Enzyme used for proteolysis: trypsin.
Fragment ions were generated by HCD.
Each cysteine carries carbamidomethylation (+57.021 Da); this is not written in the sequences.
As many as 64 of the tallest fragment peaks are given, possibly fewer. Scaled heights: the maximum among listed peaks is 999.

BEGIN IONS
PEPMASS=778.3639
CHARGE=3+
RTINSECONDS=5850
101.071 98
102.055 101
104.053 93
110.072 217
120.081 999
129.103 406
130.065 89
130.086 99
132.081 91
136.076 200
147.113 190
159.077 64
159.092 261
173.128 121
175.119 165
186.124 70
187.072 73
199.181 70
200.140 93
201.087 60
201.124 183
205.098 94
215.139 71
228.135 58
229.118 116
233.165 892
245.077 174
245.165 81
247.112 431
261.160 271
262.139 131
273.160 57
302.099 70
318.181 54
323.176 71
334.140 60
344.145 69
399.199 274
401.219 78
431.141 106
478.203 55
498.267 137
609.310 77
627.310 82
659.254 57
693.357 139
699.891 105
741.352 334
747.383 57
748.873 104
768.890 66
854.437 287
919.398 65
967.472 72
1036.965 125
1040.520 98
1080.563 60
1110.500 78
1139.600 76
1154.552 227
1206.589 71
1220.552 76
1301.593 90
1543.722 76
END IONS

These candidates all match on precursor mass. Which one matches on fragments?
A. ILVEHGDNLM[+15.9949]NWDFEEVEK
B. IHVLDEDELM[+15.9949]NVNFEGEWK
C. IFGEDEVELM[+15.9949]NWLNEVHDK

Choice C (IFGEDEVELM[+15.9949]NWLNEVHDK). b and y ions with a match: 2 for A, 2 for B and 16 for C.

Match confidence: 99%
Ions assigned:
147.113  y1
262.139  y2
399.199  y3
498.267  y4
627.310  y5
741.352  y6
854.437  y7
1040.520  y8
1154.552  y9
1301.593  y10
1543.722  y12
1036.965  y17 2+
1110.500  y18 2+
261.160  b2
318.181  b3
919.398  b8
129.103  y1-H2O
130.086  y1-NH3
233.165  a2
159.077  int. GE-CO
187.072  int. GE
200.140  int. LN-CO
201.124  int. EV-CO
205.098  int. FG
228.135  int. LN
229.118  int. EV
245.077  int. ED
302.099  int. GED
334.140  int. FGE
344.145  int. DEV
431.141  int. GEDE
102.055  E immonium
104.053  M immonium
110.072  H immonium
120.081  F immonium
159.092  W immonium